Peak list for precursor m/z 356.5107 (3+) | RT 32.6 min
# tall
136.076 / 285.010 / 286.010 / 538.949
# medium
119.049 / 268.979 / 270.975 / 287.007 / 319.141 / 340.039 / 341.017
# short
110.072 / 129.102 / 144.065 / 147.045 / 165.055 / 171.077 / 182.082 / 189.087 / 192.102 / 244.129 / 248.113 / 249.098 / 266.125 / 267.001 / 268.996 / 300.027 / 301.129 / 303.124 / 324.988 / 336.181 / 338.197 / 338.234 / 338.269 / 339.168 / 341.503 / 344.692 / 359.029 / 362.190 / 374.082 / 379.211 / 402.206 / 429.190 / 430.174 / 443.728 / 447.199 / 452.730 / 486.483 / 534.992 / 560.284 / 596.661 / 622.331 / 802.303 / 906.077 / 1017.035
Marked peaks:
imm(H) 110.072
imm(Y) 136.076
y1 182.082
y2-H2O 301.129
y2 319.141
y5-NH3 2+ 336.181
y5 2+ 344.692
y6 2+ 402.206
y3-H2O 429.190
y3-NH3 430.174
b7 2+ 443.728
y3 447.199
y7 2+ 452.730
y4 560.284
Assignment: YTDKLQHY (almost certain, 99%)
Modified residues: none; Molecular formula: C49H70N12O15; Monoisotopic mass: 1066.5084 Da; Precursor error: +1.8 ppm; Share of listed intensity explained: 19%; Backbone bonds with an ion: 7 of 7; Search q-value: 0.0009; Species: Homo sapiens; Observed mass: 1066.510 Da; Stretches of unproven order: none

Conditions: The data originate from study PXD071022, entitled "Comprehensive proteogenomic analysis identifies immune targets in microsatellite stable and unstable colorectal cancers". Sample: Homo sapiens. Sample details: material: primary tumor tissue (rectum); clinical group: rectum adenocarcinoma; extract: HLA class I peptides (W6/32 immunoprecipitation). Prep note: protease digestion skipped. Instrument = Orbitrap Ascend.